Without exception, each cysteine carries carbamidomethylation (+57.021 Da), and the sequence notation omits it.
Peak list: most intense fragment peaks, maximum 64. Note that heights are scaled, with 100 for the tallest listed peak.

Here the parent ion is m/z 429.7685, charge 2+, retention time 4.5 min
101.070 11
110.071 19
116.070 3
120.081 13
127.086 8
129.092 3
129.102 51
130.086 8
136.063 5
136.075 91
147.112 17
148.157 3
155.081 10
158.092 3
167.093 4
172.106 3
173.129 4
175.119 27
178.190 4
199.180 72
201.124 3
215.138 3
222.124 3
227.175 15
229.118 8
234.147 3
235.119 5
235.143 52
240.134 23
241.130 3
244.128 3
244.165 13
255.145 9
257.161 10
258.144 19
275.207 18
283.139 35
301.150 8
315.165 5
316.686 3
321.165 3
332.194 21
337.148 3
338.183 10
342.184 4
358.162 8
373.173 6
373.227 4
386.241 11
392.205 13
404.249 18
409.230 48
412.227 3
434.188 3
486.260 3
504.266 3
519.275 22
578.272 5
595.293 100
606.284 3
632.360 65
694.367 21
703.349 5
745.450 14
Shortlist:
  LILDEKK | high
  LIIDEKK | very low
I/L variants: identical fragment masses.
Monoisotopic mass: 857.5222 Da | Precursor error: +0.3 ppm
Matched peaks (top candidate):
147.112: y1
275.207: y2
404.249: y3
519.275: y4
632.360: y5
316.686: y5++
745.450: y6
373.227: y6++
227.175: b2
129.102: y1-H2O
130.086: y1-NH3
386.241: y3-H2O
199.180: a2
358.162: int. LDE
373.173: int. DEK

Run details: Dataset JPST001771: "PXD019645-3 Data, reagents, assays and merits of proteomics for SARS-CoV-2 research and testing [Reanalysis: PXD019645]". Sample details: material: cells. Protein digestion was performed with trypsin. The peptides were measured on Orbitrap Fusion Lumos.